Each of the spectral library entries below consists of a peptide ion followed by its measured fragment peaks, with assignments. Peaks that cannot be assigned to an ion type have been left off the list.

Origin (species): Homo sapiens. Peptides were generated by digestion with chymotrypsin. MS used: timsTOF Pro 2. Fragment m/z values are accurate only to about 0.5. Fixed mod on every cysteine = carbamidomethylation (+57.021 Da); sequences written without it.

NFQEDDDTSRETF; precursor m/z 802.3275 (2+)
262.15|439 b2
372.21|197 b3-18
390.21|478 b3
396.21|207 y3
519.25|317 b4
552.30|319 y4
639.33|634 y5
640.33|215 y5 13C
669.28|815 b11^2
671.79|1000 y11^2
719.81|805 b12^2
740.37|394 y6
741.37|181 y6 13C
745.32|317 y12^2
965.35|191 b8
970.41|337 y8
1085.43|697 y9
1086.42|240 y9 13C
1214.46|895 y10
1215.46|701 y10 13C
1337.48|234 b11
Conf.: 99%

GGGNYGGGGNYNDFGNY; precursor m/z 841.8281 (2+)
296.15|204 y2
336.15|157 y3-17
353.18|772 y3
421.21|700 a5
432.18|588 b5-17
449.21|589 b5
483.21|260 y4-17
489.20|408 b6-17
500.24|1000 y4
506.23|517 b6
546.22|336 b7-17
563.24|496 b7
598.25|215 y5-17
615.26|407 y5
616.27|161 y5 13C
620.25|480 b8
660.26|165 b9-17
711.27|181 y6-18
729.29|895 y6
774.28|236 b10-17
791.32|405 b10
832.83|619 precursor-18^2
892.34|213 y7
954.36|811 b11
955.37|213 b11 13C
1051.38|148 b12-17
1068.40|530 b12
1120.41|271 y10
1183.41|743 b13
1184.42|362 b13 13C
1234.47|175 y12
1330.47|384 b14
1331.48|181 b14 13C
Conf.: 99%

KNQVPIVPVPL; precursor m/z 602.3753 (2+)
229.19|296 y2
353.16|34 b3-18
425.31|150 y4
426.31|40 y4 13C
442.30|28 a4
453.27|39 b4-17
470.30|246 b4
471.30|96 b4 13C
506.36|171 y5-18
567.33|34 b5
663.40|38 b6-17
680.42|171 b6
681.42|65 b6 13C
734.50|151 y7
735.41|29 y7 13C
751.49|108 a7
779.49|600 b7
780.49|291 b7 13C
833.52|46 y8
876.52|31 b8
975.59|1000 b9
Conf.: 99%

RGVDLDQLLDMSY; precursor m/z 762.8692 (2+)
269.15|111 y2
313.23|63 b3
392.73|68 b7^2
400.18|219 y3
410.17|65 b4-18
449.27|500 b8^2
515.21|201 y4
541.33|116 b5
563.32|857 b10^2
628.28|117 y5
656.36|324 b6
753.88|370 precursor-18^2
766.39|110 b7-18
784.40|110 b7
869.48|119 y7
870.48|77 y7 13C
879.49|65 b8-18
897.48|886 b8
898.49|298 b8 13C
1010.55|780 b9
1011.56|549 b9 13C
1107.54|116 b10-18
1125.57|1000 b10
1126.58|185 b10 13C
1256.60|220 b11
1325.64|86 b12-18
1343.63|71 b12
Conf.: 99%

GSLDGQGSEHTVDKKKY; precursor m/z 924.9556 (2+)
310.21|713 y2
438.30|275 y3
558.27|194 b6
566.39|640 y4
681.41|209 y5
738.88|275 y13^2
770.39|384 b15^2
796.39|360 y14^2
834.43|240 b16^2
843.94|453 y15-18^2
881.51|275 y7
915.95|1000 precursor-18^2
1147.58|101 y9
1168.52|43 b12
Conf.: 99%

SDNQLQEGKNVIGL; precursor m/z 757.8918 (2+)
302.24|130 y3
317.14|82 b3
445.20|370 b4
515.20|70 y5
540.27|104 b5-18
541.25|246 b5-17
557.78|638 b10^2
558.28|997 b5
607.31|1000 b11^2
663.85|350 b12^2
669.29|75 b6-17
686.33|240 b6
692.36|130 b13^2
700.45|343 y7
701.45|164 y7 13C
748.90|246 precursor-18^2
815.36|342 b7
816.37|71 b7 13C
829.48|322 y8
830.49|189 y8 13C
872.38|82 b8
939.53|118 y9-18
957.53|607 y9
1070.60|152 y10
1071.61|124 y10 13C
1114.49|129 b10
1213.56|396 b11
Conf.: 99%